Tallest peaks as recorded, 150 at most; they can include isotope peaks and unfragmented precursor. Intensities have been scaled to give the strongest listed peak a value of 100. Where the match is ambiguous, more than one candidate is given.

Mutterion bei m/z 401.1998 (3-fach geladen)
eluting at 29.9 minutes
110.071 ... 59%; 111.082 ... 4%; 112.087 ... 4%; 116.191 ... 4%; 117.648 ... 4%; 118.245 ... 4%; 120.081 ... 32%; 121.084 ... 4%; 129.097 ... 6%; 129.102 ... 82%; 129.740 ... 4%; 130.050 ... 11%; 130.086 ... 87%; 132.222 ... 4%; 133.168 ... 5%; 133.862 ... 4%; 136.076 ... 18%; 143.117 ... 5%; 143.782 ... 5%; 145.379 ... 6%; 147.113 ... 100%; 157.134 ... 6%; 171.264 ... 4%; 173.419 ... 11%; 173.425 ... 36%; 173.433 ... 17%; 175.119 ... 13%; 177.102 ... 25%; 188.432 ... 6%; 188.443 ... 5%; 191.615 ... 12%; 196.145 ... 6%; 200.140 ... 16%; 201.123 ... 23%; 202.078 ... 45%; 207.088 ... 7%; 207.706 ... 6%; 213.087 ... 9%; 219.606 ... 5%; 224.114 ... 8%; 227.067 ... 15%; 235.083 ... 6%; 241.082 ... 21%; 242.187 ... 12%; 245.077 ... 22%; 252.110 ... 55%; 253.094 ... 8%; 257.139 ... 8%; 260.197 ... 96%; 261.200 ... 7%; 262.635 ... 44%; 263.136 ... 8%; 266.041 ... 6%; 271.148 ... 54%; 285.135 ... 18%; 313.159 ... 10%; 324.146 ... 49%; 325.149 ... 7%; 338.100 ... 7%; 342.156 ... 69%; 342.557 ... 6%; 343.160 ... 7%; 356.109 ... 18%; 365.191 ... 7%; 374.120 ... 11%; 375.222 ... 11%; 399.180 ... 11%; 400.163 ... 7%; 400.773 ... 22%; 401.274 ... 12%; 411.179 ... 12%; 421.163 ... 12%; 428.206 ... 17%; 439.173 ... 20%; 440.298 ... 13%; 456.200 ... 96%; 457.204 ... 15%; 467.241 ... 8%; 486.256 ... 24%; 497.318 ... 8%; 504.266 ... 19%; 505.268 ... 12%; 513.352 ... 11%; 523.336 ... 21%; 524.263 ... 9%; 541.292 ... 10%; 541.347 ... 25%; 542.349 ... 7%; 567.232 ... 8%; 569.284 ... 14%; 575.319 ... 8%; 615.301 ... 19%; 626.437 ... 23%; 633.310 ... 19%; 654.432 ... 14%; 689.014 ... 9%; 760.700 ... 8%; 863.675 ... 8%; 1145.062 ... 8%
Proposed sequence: GFHNIEEDIK 99%
Chemical formula: C53H80N14O18; Theoretical neutral mass: 1200.5775 Da; Share of listed intensity explained: 60%; Backbone bonds with an ion: 7 of 9; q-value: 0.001; Protein: Calsequestrin (LOC100196652, B5DG06); Protein's organism: Salmo salar; Residues the ladder does not order: G1-H3
Ions assigned: H immonium = 110.071 | F immonium = 120.081 | F immonium isotope = 121.084 | y1-H2O = 129.102 | y1-NH3 = 130.086 | y1 = 147.113 | a2 = 177.102 | internal HN-CO = 224.114 | internal ED-H2O = 227.067 | y2-H2O = 242.187 | internal ED = 245.077 | internal HN = 252.110 | internal FH-CO = 257.139 | y2 = 260.197 | y2 isotope = 261.200 | internal FH = 285.135 | b3-H2O = 324.146 | b3-H2O isotope = 325.149 | b3 = 342.156 | b3 isotope = 343.160 | internal EED-H2O = 356.109 | y6-NH3++ = 365.191 | internal EED = 374.120 | y3 = 375.222 | internal FHN = 399.180 | a4 = 428.206 | b4-NH3 = 439.173 | b4 = 456.200 | b4 isotope = 457.204 | y4-H2O = 486.256 | y4 = 504.266 | y4 isotope = 505.268 | a5 = 541.292 | b5 = 569.284 | y5-H2O = 615.301 | y5 = 633.310

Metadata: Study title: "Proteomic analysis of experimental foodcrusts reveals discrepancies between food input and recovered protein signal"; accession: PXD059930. Salmon, beef fat and beetroot were mixed in 20% steps (21 mixtures), cooked repeatedly in ceramic vessels and the charred foodcrust was sampled after the 1st, 5th and 9th cooking and after 52 days of burial. Proteomics tested how well the recovered proteins reflect the food input. This deposit holds a few food reference runs and a foodcrust run. The peptides come from proteins digested with trypsin. These are HCD spectra acquired on Orbitrap Fusion.